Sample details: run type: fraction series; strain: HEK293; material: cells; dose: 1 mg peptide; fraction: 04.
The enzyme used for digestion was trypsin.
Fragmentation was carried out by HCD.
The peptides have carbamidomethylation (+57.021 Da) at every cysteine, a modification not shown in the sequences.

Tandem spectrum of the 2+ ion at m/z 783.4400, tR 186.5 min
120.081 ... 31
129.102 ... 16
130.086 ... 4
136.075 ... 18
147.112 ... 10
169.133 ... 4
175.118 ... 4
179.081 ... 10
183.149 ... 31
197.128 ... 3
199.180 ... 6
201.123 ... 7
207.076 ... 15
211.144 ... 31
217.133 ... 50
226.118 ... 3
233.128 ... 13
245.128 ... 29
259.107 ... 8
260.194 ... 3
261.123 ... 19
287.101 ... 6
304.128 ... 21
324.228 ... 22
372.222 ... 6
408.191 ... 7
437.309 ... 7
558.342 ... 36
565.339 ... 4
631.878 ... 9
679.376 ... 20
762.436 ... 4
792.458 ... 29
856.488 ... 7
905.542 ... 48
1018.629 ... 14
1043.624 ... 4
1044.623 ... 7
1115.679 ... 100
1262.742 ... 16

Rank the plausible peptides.
[+43.0058]-YPFPILINSAFLK
Chance of being right: 99%

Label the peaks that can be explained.
* 120.08 = Imm-F
* 129.10 = y1-H2O
* 130.09 = y1-NH3
* 136.08 = Imm-Y
* 147.11 = y1
* 179.08 = a1
* 183.15 = internal-PI-CO
* 207.08 = b1
* 211.14 = internal-PI
* 217.13 = internal-PF-CO
* 245.13 = internal-PF
* 260.19 = y2
* 304.13 = b2
* 324.23 = internal-PIL
* 437.31 = internal-PILI
* 558.34 = y10++
* 631.88 = y11++
* 679.38 = y6
* 792.46 = y7
* 905.54 = y8
* 1018.63 = y9
* 1115.68 = y10
* 1262.74 = y11

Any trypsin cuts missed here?
None were missed.